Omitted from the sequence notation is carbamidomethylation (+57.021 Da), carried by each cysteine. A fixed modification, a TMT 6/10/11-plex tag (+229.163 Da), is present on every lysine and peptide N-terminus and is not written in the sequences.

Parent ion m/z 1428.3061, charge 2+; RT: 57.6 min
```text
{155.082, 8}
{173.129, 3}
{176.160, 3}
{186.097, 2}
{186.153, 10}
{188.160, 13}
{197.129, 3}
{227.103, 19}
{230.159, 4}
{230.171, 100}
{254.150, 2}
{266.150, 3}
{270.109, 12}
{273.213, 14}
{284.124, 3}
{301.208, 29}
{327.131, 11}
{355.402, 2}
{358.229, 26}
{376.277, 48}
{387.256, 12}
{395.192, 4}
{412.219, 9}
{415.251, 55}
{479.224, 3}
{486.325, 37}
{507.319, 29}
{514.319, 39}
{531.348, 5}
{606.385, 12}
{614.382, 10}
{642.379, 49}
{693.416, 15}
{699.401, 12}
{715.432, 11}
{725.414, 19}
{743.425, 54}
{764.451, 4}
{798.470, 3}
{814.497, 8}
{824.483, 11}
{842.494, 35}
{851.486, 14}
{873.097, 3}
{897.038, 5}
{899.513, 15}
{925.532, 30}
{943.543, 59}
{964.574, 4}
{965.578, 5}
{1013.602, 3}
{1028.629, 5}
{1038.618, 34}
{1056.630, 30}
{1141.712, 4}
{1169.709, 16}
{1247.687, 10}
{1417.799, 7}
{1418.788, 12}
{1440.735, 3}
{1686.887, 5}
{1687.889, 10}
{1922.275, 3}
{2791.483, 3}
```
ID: AGGVQTVTLIPGDGIGPEISASVMK - high
Calculated monoisotopic mass: 2854.5880 Da
Mass error: +3.4 ppm
Matched intensity: 88%
Bond coverage: 19 of 24
Source protein: Isocitrate dehydrogenase [NAD] subunit alpha, mitochondrial (Idh3a, Q9D6R2)
Residues: 28-52
Organism: Mus musculus
Precursor neutral mass: 2854.598 Da
Residues the ladder does not order: P11-D13, G14-I15, G16-E18
Ions assigned:
- cleaved tag, 230.171
- b8, 943.543
- b3, 415.251
- b6, 743.425
- b5, 642.379
- y1, 376.277
- b4, 514.319
- a4, 486.325
- b7, 842.494
- b9-H2O, 1038.618
- b8-H2O, 925.532
- b9, 1056.630
- b1, 301.208
- y2, 507.319
- b2, 358.229
- PE internal, 227.103
- b6-H2O, 725.414
- b10, 1169.709
- y4, 693.416
- y6, 851.486
- a1, 273.213
- y3, 606.385
- PGD internal, 270.109
- a3, 387.256
- PGDG internal, 327.131
- b7-H2O, 824.483
- a6, 715.432
- y15+i, 1687.889
- a5, 614.382
- y10, 1247.687
- a7, 814.497
- PG internal, 155.082
- y12, 1417.799
- y15, 1686.887
- y7+i, 965.578
- a9, 1028.629
- a10, 1141.712
- y7, 964.574
- y5, 764.451
- GPE internal, 284.124

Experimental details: Material from Mus musculus was analysed. Experimental condition: strain: C57BL/6 background; material: tibialis anterior muscle; health: mixed: healthy and Duchenne muscular dystrophy models; time: 80 weeks of age; multiplexed genotypes: wild type, mdx, mdx52 (3 mice each); fraction: IEF fraction 41. The digest was prepared with trypsin. The peptide ions were fragmented by HCD; the mass spectrometer was Q Exactive.